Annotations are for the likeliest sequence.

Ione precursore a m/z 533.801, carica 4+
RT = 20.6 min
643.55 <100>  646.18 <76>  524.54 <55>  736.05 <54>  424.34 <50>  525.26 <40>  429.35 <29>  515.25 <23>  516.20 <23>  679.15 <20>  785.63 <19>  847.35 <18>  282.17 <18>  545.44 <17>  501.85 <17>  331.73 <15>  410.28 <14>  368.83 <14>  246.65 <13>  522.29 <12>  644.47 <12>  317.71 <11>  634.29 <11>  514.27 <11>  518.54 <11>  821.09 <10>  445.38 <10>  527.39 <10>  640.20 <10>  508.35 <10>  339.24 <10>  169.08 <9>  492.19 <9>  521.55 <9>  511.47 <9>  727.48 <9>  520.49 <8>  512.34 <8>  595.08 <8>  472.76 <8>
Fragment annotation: 445.38 y(4), 501.85 y(10)²⁺, 545.44 y(11)²⁺ +S, 595.08 y(12)²⁺ +V, 643.55 y(13)²⁺ +P, 736.05 y(15)²⁺ +GQ, 785.63 y(16)²⁺ +V, 821.09 y(17)²⁺ +A, 646.18 y(20)³⁺ +ASH, 679.15 y(21)³⁺ +V, 492.19 b(5), 246.65 b(5)²⁺, 282.17 b(6)²⁺ +A, 331.73 b(7)²⁺ +V, 847.35 b(9) +GQ, 424.34 b(9)²⁺, 472.76 b(10)²⁺ +P, 522.29 b(11)²⁺ +V, 169.08 a(2)
Rank 1: PVASHAVGQPVSTGGQTLVAKK - 0.99
Modified residues: none
Order not shown by the fragments: A3-H5, G8-Q9, T13-L18, V19-K22

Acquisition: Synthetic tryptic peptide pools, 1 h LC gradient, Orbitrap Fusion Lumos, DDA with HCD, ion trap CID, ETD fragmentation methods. The sample: run type: standard; material: synthetic tryptic peptide pool. Frag. method: CID. MS2 resolution: low (0.5 m/z tolerance). The sample consists of synthetic peptides.